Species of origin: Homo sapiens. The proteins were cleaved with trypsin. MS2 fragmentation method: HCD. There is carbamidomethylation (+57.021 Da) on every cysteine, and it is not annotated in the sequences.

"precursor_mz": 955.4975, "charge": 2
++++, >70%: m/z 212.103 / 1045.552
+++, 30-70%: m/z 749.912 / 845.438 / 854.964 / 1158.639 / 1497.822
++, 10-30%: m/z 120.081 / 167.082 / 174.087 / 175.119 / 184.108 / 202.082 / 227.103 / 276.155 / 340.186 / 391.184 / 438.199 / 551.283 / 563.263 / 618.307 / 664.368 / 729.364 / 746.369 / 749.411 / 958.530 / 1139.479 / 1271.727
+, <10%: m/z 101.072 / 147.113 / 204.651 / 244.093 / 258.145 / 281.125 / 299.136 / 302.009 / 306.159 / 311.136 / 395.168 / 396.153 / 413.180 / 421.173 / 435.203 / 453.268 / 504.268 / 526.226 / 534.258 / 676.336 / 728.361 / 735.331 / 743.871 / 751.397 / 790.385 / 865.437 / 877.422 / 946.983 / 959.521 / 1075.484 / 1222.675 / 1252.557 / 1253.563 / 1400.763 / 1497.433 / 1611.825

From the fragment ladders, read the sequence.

Given a precursor m/z of 955.4975 and a charge of 2+, the neutral mass equals 1908.980 Da.

y series, read from the C-terminus, starting from water plus a proton (19.018):
y1 147.113: +128.095 = K
y2 276.155: +129.042 = E
y3 391.184: +115.029 = D
y4 504.268: +113.084 = L/I
y5 618.307: +114.039 = N
y6 746.369: +128.062 = Q
y7 845.438: +99.069 = V
y8 958.530: +113.092 = L/I
y9 1045.552: +87.022 = S
y10 1158.639: +113.087 = L/I
y11 1271.727: +113.088 = L/I
y12 1400.763: +129.036 = E
y13 1497.822: +97.059 = P
Intact peptide (MH+) less the final y ion: 412.17 = an unassigned stretch

The b-ion series, read from the N-terminus, with a start of 1.007 (one proton):
b2 202.082: +201.075 = possibly N + S
b3 299.136: +97.054 = P
b4 413.180: +114.044 = N
b(n) 865.437: +452.257 = an unassigned stretch

Sequence with mass gaps: (201.075 Da)PNPELLSLVQNLDEK. Read L as L or I.

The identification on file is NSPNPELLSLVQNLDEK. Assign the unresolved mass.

201.075 = NS (calculated 201.075)
Its calculated mass is 1908.979 Da, and the precursor gives 1908.980.

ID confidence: 0.99
What each peak is:
* 147.113 = y1
* 276.155 = y2
* 391.184 = y3
* 504.268 = y4
* 618.307 = y5
* 746.369 = y6
* 845.438 = y7
* 958.530 = y8
* 1045.552 = y9
* 1158.639 = y10
* 1271.727 = y11
* 1400.763 = y12
* 1497.822 = y13
* 749.411 = y13^2+
* 854.964 = y15^2+
* 202.082 = b2
* 299.136 = b3
* 413.180 = b4
* 865.437 = b8
* 258.145 = y2-H2O
* 728.361 = y6-H2O
* 281.125 = b3-H2O
* 395.168 = b4-H2O
* 396.153 = b4-NH3
* 735.331 = b7-NH3
* 174.087 = a2
* 946.983 = parent-NH3^2+
* 184.108 = int. PN-CO
* 212.103 = int. PN
* 227.103 = int. PE
* 340.186 = int. PEL
* 438.199 = int. PNPE
* 453.268 = int. PELL
* 551.283 = int. PNPEL
* 664.368 = int. PNPELL
* 101.072 = imm. Q
* 749.912 = y13^2+ isotope